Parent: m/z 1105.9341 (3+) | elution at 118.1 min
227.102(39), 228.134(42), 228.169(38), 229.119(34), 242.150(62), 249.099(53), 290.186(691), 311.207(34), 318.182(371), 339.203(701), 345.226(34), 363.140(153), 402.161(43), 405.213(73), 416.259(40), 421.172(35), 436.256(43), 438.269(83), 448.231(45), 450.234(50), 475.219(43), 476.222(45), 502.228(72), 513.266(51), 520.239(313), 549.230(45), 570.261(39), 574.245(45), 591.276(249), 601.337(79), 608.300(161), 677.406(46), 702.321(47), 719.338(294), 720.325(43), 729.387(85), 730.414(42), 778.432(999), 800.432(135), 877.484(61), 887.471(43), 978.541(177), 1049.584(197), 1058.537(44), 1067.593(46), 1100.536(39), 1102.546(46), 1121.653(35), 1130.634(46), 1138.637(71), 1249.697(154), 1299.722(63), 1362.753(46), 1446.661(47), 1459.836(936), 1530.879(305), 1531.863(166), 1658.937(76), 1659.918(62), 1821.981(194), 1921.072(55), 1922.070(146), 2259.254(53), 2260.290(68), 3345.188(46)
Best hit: (+57.02)-LFSDAQPLQPLQVYQAPLSLATVPHQALGR, more likely than not, 75%
Precursor neutral mass: 3314.780 Da
Ions assigned:
345.23	y3
416.26	y4
778.43	y7
877.48	y8
978.54	y9
1049.58	y10
1249.70	y12
1459.84	y14
730.41	y14²⁺
1530.88	y15
1658.94	y16
1821.98	y17
1921.07	y18
2259.25	y21
318.18	b2
405.21	b3
520.24	b4
591.28	b5
719.34	b6
502.23	b4-H2O
702.32	b6-NH3
290.19	a2
228.13	internal QV
242.15	internal LQ
339.20	internal QPL
402.16	internal SDAQ
421.17	internal FSDA
436.26	internal PLQP
438.27	internal PLQV
601.34	internal PLQVY
729.39	internal PLQVYQ

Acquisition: Taxon: Homo sapiens. Conditions of this sample: strain: VM-CUB-1; material: cultured cells; genotype: HDAC5 overexpression (lentiviral); health: urothelial carcinoma; medium: DMEM GlutaMAX with 10% fetal calf serum. Enzyme: trypsin. MS2 spectra: HCD, acquired on Q Exactive.